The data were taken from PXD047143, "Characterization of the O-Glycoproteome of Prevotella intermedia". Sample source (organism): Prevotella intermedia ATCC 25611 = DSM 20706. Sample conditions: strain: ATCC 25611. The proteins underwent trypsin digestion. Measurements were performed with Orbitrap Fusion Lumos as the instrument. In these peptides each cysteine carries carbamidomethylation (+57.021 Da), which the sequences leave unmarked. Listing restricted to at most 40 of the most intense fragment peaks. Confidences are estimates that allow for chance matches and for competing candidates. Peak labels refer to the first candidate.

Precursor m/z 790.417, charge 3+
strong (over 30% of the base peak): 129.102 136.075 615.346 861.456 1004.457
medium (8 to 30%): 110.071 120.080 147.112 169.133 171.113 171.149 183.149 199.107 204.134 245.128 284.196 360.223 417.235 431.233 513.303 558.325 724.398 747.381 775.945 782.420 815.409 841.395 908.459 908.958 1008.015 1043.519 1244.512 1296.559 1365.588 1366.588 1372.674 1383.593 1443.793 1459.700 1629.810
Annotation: [(147.112, "y1 +K"), (1372.674, "y12"), (1459.700, "y13 +S"), (1629.810, "y15 +GL"), (815.409, "y15(2+)"), (908.459, "y17(2+) +SV"), (1008.015, "y19(2+) +AQ"), (1043.519, "y20(2+) +A"), (171.113, "b2 +LG"), (284.196, "b3 +I"), (129.102, "y1-18"), (136.075, "Imm-Y"), (908.958, "y17(2+) isotope")]
Sequence: LGIAAQSVGLSSEAYKEGLNYAK
P(correct): 0.90
Modifications: none
Molecular formula: C105H169N27O35
Theoretical neutral mass: 2368.2274 Da
Bond coverage: 8 of 22
Measured neutral mass: 2368.229 Da
Residues whose order the peaks leave open: L1-G2, A5-Q6, S7-V8, G9-L10, S12-A22
Probably co-isolated: VGLKDPNHPIGAFM[+15.9949]FLGPTGVGK (3+, m/z 790.09): y2 204.134, y4 360.223, b5 513.303, y6 558.325, y7 615.346, b7 724.398, b8 861.456